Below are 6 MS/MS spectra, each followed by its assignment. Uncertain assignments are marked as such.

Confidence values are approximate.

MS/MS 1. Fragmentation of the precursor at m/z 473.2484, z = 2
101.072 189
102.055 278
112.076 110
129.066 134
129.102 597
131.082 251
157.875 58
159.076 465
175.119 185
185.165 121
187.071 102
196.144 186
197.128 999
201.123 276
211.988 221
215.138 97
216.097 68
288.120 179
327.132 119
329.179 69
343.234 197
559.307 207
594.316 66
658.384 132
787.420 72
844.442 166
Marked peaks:
343.23	y3
658.38	y6
787.42	y7
844.44	y8
159.08	b2
288.12	b3
129.10	y1-H2O
131.08	a2
102.06	Imm-E
Rank 1: TGEISDPVK
Posterior probability: 0.90
Elemental formula: C40H68N10O16; Monoisotopic mass: 944.4815 Da; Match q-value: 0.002; Protein match: Foldase protein PrsA (prsA, A0AAX3RKB1)

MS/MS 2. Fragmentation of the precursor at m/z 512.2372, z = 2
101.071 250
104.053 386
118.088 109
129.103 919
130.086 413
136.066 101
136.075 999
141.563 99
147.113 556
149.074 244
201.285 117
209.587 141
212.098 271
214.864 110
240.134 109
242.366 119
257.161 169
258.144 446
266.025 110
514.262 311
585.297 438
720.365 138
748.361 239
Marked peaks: -
Rank 1: no confident match

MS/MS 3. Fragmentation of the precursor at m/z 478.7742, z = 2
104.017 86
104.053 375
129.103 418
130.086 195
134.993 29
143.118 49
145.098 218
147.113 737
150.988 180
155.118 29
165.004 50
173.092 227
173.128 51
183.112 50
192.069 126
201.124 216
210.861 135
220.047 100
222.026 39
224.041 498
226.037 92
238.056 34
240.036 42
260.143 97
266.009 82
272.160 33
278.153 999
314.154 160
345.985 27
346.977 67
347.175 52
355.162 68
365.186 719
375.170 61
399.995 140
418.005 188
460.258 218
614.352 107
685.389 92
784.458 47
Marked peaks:
147.11	y1
614.35	y5
685.39	y6
784.46	y7
173.09	b2
272.16	b3
129.10	y1-H2O
130.09	y1-NH3
145.10	a2
355.16	int. PEQ
Rank 1: TAVAPEQIK
Posterior probability: 0.70

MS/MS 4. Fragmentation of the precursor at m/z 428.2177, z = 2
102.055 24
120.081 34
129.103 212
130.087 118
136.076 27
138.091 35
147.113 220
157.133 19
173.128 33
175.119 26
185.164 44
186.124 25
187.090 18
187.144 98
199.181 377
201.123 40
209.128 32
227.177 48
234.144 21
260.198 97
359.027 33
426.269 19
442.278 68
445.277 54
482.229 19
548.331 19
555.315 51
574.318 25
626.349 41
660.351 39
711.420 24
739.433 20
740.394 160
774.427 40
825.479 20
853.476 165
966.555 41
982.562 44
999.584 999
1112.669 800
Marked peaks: -
Rank 1: no confident match

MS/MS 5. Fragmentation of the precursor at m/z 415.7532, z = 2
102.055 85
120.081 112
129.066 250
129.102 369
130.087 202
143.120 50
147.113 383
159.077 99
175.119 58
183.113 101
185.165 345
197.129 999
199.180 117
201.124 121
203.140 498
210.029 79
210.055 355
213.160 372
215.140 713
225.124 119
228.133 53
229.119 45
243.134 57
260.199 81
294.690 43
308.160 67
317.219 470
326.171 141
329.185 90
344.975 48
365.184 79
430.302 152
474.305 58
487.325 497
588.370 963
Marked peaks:
147.11	y1
260.20	y2
317.22	y3
430.30	y4
487.33	y5
588.37	y6
294.69	y6²⁺
243.13	b2
129.10	y1-H2O
130.09	y1-NH3
225.12	b2-H2O
326.17	b3-H2O
102.06	a1
215.14	a2
159.08	int. TG
228.13	int. GLG
329.19	int. TGLG
Rank 1: EITGLGLK
Posterior probability: 0.98
Elemental formula: C37H67N9O12; Monoisotopic mass: 829.4909 Da; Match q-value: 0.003; Protein match: Large ribosomal subunit protein bL12 (rplL, P02394)

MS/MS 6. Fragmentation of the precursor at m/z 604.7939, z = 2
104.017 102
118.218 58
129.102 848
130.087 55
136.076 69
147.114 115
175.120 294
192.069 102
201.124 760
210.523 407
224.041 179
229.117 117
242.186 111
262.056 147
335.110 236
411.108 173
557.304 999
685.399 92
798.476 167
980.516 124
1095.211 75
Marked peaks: -
Rank 1: no reliable match

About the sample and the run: The specimen is from Bacillus subtilis subsp. subtilis str. 168. The peptides come from proteins digested with trypsin. Instrument | Q Exactive.